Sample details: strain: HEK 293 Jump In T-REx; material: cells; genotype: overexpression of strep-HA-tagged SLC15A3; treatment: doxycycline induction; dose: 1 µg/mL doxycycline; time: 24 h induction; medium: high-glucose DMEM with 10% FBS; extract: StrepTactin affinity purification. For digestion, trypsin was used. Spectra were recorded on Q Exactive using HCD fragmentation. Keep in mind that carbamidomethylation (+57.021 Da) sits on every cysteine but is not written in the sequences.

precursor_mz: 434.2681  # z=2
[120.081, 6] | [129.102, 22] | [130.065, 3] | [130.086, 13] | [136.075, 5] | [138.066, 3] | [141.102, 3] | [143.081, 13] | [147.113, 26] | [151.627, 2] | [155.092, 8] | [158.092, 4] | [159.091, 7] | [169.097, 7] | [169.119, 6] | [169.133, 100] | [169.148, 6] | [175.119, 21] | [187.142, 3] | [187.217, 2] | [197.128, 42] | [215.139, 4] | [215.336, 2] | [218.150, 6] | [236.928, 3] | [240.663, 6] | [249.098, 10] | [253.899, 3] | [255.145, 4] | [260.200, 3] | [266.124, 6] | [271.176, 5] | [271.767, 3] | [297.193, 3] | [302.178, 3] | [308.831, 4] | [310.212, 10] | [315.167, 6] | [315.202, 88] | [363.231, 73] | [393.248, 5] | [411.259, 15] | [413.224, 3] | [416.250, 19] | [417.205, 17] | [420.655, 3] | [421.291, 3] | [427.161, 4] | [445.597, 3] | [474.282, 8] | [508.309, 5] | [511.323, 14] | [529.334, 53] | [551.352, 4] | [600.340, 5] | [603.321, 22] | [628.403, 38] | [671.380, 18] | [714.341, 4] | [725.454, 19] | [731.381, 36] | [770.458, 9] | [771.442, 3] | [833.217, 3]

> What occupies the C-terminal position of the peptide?
It is lysine (K).

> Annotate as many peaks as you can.
129.102 y1-H2O, 130.086 y1-NH3, 141.102 internal AP-CO, 143.081 b2, 147.113 y1, 169.097 internal AP, 169.133 internal PV-CO, 187.142 internal LT-CO, 197.128 internal PV, 215.139 internal LT, 218.150 y2, 297.193 y3-H2O, 310.212 internal PVL, 315.202 y3, 363.231 y7 2+, 411.259 internal PVLT, 416.250 y4, 508.309 internal PVLTP, 511.323 y5-H2O, 529.334 y5, 628.403 y6, 725.454 y7

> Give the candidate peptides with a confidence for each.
{"AAPVLTPAK": "very high"}

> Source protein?
Dolichyl-diphosphooligosaccharide--protein glycosyltransferase subunit KCP2 (KRTCAP2, Q8N6L1), residues 119 to 127.